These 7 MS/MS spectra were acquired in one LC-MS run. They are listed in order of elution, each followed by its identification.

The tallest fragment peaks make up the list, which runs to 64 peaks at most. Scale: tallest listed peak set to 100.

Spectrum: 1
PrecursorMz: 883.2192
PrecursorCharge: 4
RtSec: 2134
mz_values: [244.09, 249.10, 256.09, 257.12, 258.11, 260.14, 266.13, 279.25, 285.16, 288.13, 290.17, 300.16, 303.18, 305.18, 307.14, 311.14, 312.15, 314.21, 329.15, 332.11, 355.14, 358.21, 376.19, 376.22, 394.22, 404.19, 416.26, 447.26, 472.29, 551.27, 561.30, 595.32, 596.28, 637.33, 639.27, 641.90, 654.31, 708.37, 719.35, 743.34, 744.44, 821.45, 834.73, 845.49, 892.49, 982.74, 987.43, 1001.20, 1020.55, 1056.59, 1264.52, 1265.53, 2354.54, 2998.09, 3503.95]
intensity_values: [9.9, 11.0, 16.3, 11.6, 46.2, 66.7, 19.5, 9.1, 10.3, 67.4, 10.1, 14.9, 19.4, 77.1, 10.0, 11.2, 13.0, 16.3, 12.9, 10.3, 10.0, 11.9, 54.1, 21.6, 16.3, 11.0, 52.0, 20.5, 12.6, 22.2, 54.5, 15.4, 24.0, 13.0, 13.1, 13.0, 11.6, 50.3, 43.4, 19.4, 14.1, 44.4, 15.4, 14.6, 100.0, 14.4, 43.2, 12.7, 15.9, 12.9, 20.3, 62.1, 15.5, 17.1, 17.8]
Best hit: HQKPVPALGQQGGIVEQEAAIDASNVAIFNAATGK
ID confidence: 0.90
Mods: none | Molecular formula: C154H249N45O50 | Error: +4.3 ppm | Cleavages seen: 10 of 34 | Source protein: Large ribosomal subunit protein uL24 (rplX, A0A191W6I7)
Fragment matches:
- y3, 305.18
- y4, 376.22
- y5, 447.26
- y6, 561.30
- y7, 708.37
- y8, 821.45
- y9, 892.49
- b2, 266.13
- b3, 394.22
- b10, 1056.59
- y4-H2O, 358.21
- b2-NH3, 249.10
- internal NAA, 257.12
- internal NVA, 285.16
- internal AID, 300.16
- internal QEA-H2O, 311.14
- internal QEA, 329.15
- internal FNAA, 404.19
- internal PALGQQ, 595.32

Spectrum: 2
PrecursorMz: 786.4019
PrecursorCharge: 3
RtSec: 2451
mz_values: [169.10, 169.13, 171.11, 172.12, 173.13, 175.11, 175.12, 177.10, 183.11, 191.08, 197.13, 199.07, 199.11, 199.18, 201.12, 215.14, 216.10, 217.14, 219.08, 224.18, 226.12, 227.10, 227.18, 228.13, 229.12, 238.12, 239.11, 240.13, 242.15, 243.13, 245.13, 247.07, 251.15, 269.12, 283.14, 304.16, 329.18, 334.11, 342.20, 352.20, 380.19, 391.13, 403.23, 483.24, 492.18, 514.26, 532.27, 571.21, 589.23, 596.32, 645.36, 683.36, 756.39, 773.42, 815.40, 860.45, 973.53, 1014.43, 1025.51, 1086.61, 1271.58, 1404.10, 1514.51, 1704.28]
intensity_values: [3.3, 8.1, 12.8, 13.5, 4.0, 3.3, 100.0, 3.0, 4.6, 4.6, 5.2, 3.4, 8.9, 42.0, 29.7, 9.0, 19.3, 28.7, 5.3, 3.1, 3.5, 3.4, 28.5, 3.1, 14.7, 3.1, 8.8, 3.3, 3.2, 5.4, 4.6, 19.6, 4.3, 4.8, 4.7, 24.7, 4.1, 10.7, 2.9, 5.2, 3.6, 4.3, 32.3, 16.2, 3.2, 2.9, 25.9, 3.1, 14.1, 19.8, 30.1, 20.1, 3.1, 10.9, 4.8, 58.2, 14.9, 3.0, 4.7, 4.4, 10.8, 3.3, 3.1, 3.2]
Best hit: MITHISPTGSMDLLSQLEVER
ID confidence: 0.99
Mods: none | Molecular formula: C100H169N27O34S2 | Error: +3.1 ppm | Cleavages seen: 14 of 20
Fragment matches:
- y1, 175.12
- y2, 304.16
- y3, 403.23
- y4, 532.27
- y5, 645.36
- y6, 773.42
- y7, 860.45
- y8, 973.53
- y9, 1086.61
- b2, 245.13
- b4, 483.24
- b5, 596.32
- b6, 683.36
- b10, 1025.51
- b12, 1271.58
- y4-H2O, 514.26
- y6-NH3, 756.39
- a2, 217.14
- internal PT-CO, 171.11
- internal IS-CO, 173.13
- internal IS-H2O, 183.11
- internal SM-CO, 191.08
- internal IT-H2O, 197.13
- internal PT, 199.11
- internal LL-CO, 199.18
- internal IS, 201.12
- internal IT, 215.14
- internal SQ, 216.10
- internal SM, 219.08
- internal LL, 227.18
- internal DL, 229.12
- internal TH, 239.11
- internal QL, 242.15
- internal LE, 243.13
- internal MD, 247.07
- internal HI, 251.15
- internal LSQ, 329.18
- internal SMD, 334.11
- internal DLL, 342.20
- internal ITH, 352.20
- internal GSMD, 391.13
- internal PTGSMD, 589.23

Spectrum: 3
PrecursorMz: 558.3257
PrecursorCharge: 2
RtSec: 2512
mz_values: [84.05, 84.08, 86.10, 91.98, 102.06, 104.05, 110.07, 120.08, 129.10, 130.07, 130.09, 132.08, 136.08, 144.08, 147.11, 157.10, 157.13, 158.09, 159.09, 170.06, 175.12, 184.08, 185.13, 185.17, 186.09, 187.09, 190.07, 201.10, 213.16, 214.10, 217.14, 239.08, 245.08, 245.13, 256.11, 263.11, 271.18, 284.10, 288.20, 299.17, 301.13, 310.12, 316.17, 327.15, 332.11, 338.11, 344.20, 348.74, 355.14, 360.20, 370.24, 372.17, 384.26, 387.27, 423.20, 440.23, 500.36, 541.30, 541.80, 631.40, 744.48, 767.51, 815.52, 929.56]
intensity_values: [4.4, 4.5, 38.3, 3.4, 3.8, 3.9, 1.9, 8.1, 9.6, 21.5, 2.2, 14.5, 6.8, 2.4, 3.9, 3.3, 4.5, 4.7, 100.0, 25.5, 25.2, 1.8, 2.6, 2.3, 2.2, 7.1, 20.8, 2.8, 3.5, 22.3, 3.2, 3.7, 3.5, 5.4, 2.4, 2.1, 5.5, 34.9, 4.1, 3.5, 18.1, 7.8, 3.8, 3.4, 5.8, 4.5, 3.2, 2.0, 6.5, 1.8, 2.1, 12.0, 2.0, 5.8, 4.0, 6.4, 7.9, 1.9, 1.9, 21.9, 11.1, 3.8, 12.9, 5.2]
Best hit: WNAIMIVLR
ID confidence: 0.99
Mods: none | Molecular formula: C52H86N14O11S | Error: +4.2 ppm | Cleavages seen: 8 of 8 | Source protein: Pyruvate dehydrogenase E1 component (aceE, A0A289G9Q7)
Fragment matches:
- y1, 175.12
- y2, 288.20
- y3, 387.27
- y4, 500.36
- y5, 631.40
- y6, 744.48
- y7, 815.52
- y8, 929.56
- b2, 301.13
- b3, 372.17
- y1-NH3, 158.09
- y2-NH3, 271.18
- y3-NH3, 370.24
- b2-NH3, 284.10
- b3-NH3, 355.14
- internal AI-CO, 157.13
- internal AI, 185.13
- internal IV-CO, 185.17
- internal NA, 186.09
- internal IV, 213.16
- internal IM-CO, 217.14
- internal IM, 245.13
- internal NAI, 299.17
- internal AIM, 316.17
- internal MIV, 344.20
- imm L/I, 86.10
- imm M, 104.05
- imm W, 159.09

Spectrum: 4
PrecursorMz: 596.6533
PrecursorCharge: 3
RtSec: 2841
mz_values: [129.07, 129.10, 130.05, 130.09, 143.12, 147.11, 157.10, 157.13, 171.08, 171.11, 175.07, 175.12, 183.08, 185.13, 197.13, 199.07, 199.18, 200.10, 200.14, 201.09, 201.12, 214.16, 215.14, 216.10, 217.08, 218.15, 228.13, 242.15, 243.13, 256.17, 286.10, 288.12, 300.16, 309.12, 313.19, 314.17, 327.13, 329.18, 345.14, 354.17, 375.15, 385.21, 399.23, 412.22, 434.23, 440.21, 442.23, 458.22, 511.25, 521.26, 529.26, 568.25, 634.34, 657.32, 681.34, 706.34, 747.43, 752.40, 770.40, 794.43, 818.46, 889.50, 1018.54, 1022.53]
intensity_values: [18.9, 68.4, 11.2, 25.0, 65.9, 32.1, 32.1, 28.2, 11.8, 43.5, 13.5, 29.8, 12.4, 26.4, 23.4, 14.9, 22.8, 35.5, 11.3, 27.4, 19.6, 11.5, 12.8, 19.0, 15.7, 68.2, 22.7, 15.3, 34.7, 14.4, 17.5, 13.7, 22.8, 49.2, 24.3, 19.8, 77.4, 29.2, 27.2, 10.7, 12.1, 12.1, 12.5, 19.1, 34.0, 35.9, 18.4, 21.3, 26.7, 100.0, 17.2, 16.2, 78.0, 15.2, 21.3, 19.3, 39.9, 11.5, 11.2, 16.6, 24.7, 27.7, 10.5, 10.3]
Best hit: ESQIAQLEAALLSSEAK
ID confidence: 0.99
Mods: none | Molecular formula: C76H130N20O29 | Error: +3.8 ppm | Cleavages seen: 14 of 16 | Source protein: Protein GrpE (grpE, A0A1V9JW21)
Fragment matches:
- y1, 147.11
- y2, 218.15
- y4, 434.23
- y5, 521.26
- y6, 634.34
- y7, 747.43
- y8, 818.46
- y9, 889.50
- y10, 1018.54
- b2, 217.08
- b3, 345.14
- b4, 458.22
- b5, 529.26
- b6, 657.32
- b7, 770.40
- y1-H2O, 129.10
- y1-NH3, 130.09
- y2-H2O, 200.14
- y2-NH3, 201.12
- y3-H2O, 329.18
- b2-H2O, 199.07
- b3-H2O, 327.13
- b4-H2O, 440.21
- b5-H2O, 511.25
- b7-H2O, 752.40
- internal IA-CO, 157.13
- internal SS, 175.07
- internal EA-H2O, 183.08
- internal IA, 185.13
- internal AQ, 200.10
- internal EA, 201.09
- internal QI-CO, 214.16
- internal LE-CO, 215.14
- internal SQ, 216.10
- internal QI, 242.15
- internal LE, 243.13
- internal AAL, 256.17
- internal SEA, 288.12
- internal QIA, 313.19
- internal LEA, 314.17
- internal SSEA, 375.15
- internal LEAA, 385.21
- internal AQLE, 442.23
Probably co-isolated: GIEVILMFDR [z=2] - b2 171.11, y1 175.12, b3 300.16, b4 399.23, y4 568.25, y5 681.34, y6 794.43, y8 1022.53

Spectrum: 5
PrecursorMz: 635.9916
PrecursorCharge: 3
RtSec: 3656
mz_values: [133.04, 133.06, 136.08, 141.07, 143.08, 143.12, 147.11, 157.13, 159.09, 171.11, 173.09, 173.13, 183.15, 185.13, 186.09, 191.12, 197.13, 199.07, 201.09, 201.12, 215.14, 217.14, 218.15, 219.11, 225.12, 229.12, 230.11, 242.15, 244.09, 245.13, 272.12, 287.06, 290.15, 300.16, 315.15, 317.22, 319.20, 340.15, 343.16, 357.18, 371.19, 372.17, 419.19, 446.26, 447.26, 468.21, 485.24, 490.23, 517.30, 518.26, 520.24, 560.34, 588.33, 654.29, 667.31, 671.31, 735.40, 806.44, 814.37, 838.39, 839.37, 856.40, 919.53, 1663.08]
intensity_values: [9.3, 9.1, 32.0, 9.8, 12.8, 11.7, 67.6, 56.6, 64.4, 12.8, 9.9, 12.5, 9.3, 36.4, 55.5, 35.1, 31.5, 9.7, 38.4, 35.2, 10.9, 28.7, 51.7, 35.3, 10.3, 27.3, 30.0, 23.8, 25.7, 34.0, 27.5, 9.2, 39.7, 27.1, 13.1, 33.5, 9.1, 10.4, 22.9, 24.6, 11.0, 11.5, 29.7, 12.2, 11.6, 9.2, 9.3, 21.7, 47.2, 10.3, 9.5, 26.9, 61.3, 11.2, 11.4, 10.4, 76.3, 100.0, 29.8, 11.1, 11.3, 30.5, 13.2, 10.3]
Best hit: QLDQWGQMLAFAAEVAK
ID confidence: 0.99
Mods: none | Molecular formula: C86H132N22O25S | Error: +3.9 ppm | Cleavages seen: 14 of 16 | Source protein: ATP synthase subunit delta (atpH, A0A191W7K5)
Fragment matches:
- y1, 147.11
- y2, 218.15
- y3, 317.22
- y4, 446.26
- y5, 517.30
- y6, 588.33
- y7, 735.40
- y8, 806.44
- y9, 919.53
- b2, 242.15
- b3, 357.18
- b4, 485.24
- b5, 671.31
- b7, 856.40
- y2-NH3, 201.12
- b2-NH3, 225.12
- b3-NH3, 340.15
- b4-NH3, 468.21
- b5-NH3, 654.29
- b7-H2O, 838.39
- b7-NH3, 839.37
- internal AA, 143.08
- internal VA-CO, 143.12
- internal LA-CO, 157.13
- internal VA, 171.11
- internal AE-CO, 173.09
- internal LA, 185.13
- internal GQ, 186.09
- internal AF-CO, 191.12
- internal AE, 201.09
- internal ML-CO, 217.14
- internal AF, 219.11
- internal LD, 229.12
- internal DQ, 244.09
- internal ML, 245.13
- internal AAE, 272.12
- internal AFA, 290.15
- internal AEV, 300.16
- internal QW, 315.15
- internal AAEV, 371.19
- internal QWG, 372.17
- internal FAAE, 419.19
- imm W, 159.09

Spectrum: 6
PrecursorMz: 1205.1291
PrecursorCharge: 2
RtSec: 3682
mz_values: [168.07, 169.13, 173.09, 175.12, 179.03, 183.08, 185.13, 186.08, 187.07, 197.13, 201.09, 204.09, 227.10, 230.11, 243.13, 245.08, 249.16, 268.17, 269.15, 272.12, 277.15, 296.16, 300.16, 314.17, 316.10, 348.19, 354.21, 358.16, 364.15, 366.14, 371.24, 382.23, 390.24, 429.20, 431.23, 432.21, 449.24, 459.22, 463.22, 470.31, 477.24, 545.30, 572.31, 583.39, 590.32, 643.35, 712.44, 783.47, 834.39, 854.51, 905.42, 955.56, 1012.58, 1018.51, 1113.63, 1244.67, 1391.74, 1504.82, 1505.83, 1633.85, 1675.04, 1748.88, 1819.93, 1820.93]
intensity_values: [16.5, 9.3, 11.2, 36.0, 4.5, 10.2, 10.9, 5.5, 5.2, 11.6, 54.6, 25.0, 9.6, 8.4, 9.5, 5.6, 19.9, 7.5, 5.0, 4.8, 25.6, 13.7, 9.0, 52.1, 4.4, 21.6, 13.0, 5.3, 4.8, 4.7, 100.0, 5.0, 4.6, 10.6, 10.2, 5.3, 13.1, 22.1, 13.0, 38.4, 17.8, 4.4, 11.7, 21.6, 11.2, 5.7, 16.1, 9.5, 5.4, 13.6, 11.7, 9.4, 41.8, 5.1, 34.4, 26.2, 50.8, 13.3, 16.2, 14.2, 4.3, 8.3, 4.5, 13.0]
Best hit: EALYLADEIFMTGTAAEIVPVR
ID confidence: 0.99
Mods: none | Molecular formula: C109H173N25O34S | Error: +5.8 ppm | Cleavages seen: 19 of 21 | Source protein: Branched-chain-amino-acid aminotransferase (ilvE, A0A191W0H2)
Fragment matches:
- y1, 175.12
- y3, 371.24
- y4, 470.31
- y5, 583.39
- y6, 712.44
- y7, 783.47
- y8, 854.51
- y9, 955.56
- y10, 1012.58
- y11, 1113.63
- y12, 1244.67
- y13, 1391.74
- y14, 1504.82
- y15, 1633.85
- y16, 1748.88
- y17, 1819.93
- b2, 201.09
- b3, 314.17
- b4, 477.24
- b5, 590.32
- b8, 905.42
- b9, 1018.51
- y3-NH3, 354.21
- b2-H2O, 183.08
- b3-H2O, 296.16
- b4-H2O, 459.22
- b5-H2O, 572.31
- b6-H2O, 643.35
- a2, 173.09
- a4, 449.24
- internal VP-CO, 169.13
- internal AL, 185.13
- internal AD, 187.07
- internal VP, 197.13
- internal GTA, 230.11
- internal EI, 243.13
- internal DE, 245.08
- internal LY-CO, 249.16
- internal AAE, 272.12
- internal LY, 277.15
- internal LAD, 300.16
- internal ALY, 348.19
- internal DEI, 358.16
- internal LYL, 390.24
- internal LADE, 429.20
- internal YLAD, 463.22
- y14 isotope, 1505.83

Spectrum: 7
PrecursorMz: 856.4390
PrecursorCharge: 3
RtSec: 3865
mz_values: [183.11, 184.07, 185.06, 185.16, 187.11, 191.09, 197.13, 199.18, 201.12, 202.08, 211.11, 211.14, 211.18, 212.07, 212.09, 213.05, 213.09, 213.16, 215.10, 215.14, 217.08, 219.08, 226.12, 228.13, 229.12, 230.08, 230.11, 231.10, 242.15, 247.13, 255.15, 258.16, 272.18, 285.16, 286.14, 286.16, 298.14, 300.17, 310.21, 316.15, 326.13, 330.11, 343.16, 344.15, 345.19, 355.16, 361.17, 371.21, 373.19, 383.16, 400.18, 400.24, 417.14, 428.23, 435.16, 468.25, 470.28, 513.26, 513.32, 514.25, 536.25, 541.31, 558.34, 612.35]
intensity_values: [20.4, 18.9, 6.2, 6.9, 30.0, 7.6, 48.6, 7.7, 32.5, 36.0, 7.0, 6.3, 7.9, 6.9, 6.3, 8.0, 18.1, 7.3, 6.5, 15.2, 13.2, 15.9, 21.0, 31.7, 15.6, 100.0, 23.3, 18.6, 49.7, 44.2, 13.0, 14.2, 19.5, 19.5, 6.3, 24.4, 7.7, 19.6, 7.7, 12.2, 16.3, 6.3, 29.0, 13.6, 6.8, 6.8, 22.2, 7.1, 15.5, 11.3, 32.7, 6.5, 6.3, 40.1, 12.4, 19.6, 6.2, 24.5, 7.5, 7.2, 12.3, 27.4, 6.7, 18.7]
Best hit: AAVWLADKPAGFYSMTDVLGLNDL
ID confidence: 0.85
Mods: none | Molecular formula: C118H179N27O35S | Error: +6.8 ppm | Cleavages seen: 6 of 23 | Source protein: 4-hydroxy-tetrahydrodipicolinate reductase (dapB, A0A191W606)
Fragment matches:
- y2, 247.13
- y3, 361.17
- b3, 242.15
- b4, 428.23
- b5, 541.31
- b6, 612.35
- y2-H2O, 229.12
- y3-H2O, 343.16
- y3-NH3, 344.15
- y5-H2O, 513.26
- y5-NH3, 514.25
- a4, 400.24
- a5, 513.32
- internal PAG, 226.12
- internal GLN, 285.16
- internal TDV-H2O, 298.14
- internal TDV, 316.15
- internal WLA, 371.21
- internal PAGF, 373.19
- internal GLND, 400.18
- internal SMTD, 435.16
- internal AVWL, 470.28
- internal PAGFY, 536.25

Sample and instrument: Source species: Vibrio anguillarum. Cultures in LB with 2% salt (LBs20) at 25°C harvested at several OD600 values or grown in M9va with salmon serum; pellet and secretome separated, bead homogenization, TCA precipitation, trypsin digestion, nanoLC-MS/MS on Ultimate 3000 with Q Exactive. Digested with trypsin. MS instrument: Q Exactive | fragmentation: HCD.